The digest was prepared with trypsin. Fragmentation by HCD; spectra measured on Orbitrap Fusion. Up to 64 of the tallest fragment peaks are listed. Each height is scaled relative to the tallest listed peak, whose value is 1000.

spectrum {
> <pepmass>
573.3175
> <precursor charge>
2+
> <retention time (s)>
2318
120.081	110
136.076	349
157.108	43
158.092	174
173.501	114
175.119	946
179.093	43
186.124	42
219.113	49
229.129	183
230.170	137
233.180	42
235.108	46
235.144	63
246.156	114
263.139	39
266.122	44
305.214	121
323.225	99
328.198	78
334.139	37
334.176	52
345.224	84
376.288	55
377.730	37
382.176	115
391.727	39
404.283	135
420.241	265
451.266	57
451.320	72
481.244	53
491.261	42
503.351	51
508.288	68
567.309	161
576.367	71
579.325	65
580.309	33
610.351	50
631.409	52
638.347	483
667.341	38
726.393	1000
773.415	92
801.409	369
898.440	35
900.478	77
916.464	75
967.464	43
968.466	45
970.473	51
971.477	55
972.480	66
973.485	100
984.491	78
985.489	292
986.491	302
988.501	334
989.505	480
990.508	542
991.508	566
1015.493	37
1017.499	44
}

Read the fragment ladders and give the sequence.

The precursor sits at m/z 573.3175 with charge 2+, so the neutral mass is 1144.620 Da.

Beginning at water plus a proton (19.018), read the y ions from the C-terminus:
y1 175.119: +156.101 = R
y2 246.156: +71.037 = A
y3 345.224: +99.068 = V
y4 508.288: +163.064 = Y
y5 579.325: +71.037 = A
y6 726.393: +147.068 = F
The whole peptide (MH+) lies 419.23 above the last y ion, matching D with the terminal +304.21

Stepping through the b ions from the N-terminus, beginning from a proton (1.007):
b1 420.241: +419.234 = D with the terminal +304.21
b2 567.309: +147.068 = F
b3 638.347: +71.038 = A
b4 801.409: +163.062 = Y
b5 900.478: +99.069 = V
From the last b ion to the whole peptide (MH+, less water): 227.14 = perhaps A + R, or L/I + N, or Q + V (order unknown)

The matched sequence, (tmtpro)-DFAYVAR, has a theoretical mass of 1144.620 Da.

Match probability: 0.99
Annotation:
175.119 → y(1)
246.156 → y(2)
345.224 → y(3)
508.288 → y(4)
579.325 → y(5)
726.393 → y(6)
420.241 → b(1)
567.309 → b(2)
638.347 → b(3)
801.409 → b(4)
900.478 → b(5)
157.108 → y(1)-H2O
158.092 → y(1)-NH3
229.129 → y(2)-NH3
328.198 → y(3)-NH3
491.261 → y(4)-NH3
610.351 → a(3)
773.415 → a(4)
219.113 → int FA
235.108 → int AY
235.144 → int YV-CO
263.139 → int YV
334.176 → int AYV
382.176 → int FAY
481.244 → int FAYV
120.081 → immonium F
136.076 → immonium Y
305.214 → tag ion